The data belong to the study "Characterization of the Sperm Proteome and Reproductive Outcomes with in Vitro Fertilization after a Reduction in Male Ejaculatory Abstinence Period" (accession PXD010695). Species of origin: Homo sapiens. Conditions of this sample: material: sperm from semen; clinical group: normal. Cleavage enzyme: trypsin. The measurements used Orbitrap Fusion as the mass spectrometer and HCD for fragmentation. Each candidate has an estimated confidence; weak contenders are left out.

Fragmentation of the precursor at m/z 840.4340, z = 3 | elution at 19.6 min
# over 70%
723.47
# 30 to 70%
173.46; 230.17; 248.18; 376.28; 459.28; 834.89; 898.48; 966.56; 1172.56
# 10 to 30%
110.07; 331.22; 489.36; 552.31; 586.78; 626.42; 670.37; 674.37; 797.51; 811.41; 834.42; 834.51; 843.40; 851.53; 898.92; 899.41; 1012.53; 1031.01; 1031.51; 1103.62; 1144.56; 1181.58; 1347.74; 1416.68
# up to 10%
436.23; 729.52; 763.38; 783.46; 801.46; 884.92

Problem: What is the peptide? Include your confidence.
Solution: [+229.1629]-TQPNLDNC[+57.0215]PFHDQPHLK[+229.1629] 0.99

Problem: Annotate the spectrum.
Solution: H immonium at 110.07, whole tag at 230.17, b1 at 331.22, y1 at 376.28, b2 at 459.28, y2 at 489.36, y7^2+ at 552.31, y3 at 626.42, b4 at 670.37, y9^2+ at 674.37, y4 at 723.47, b5 at 783.46, y11^2+ at 811.41, y5-17 at 834.51, b12^2+ at 834.89, y5 at 851.53, b6 at 898.48, b13^2+ at 898.92, y6 at 966.56, b7 at 1012.53, y15^2+ at 1031.01, y15^2+ M+1 at 1031.51, y7 at 1103.62, a8 at 1144.56, b8 at 1172.56, y9 at 1347.74, b10 at 1416.68

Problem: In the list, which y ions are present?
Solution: y1, y2, y3, y4, y5, y6, y7, y9, y11 and y15.